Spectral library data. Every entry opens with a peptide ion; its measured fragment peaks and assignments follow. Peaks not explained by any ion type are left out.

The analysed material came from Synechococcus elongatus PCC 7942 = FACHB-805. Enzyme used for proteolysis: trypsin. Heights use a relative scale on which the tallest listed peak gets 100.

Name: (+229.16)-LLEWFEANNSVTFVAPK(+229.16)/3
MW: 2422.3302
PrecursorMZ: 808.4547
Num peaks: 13
120.081 59 imm F
230.171 41 tag ion
376.276 32 y1
473.329 100 y2
544.366 35 y3
585.381 35 b3
643.434 14 y4
743.466 44 a4
771.461 38 b4
891.549 11 y6
918.530 26 b5
1047.572 28 b6
1118.610 17 b7
Probability correct: 0.99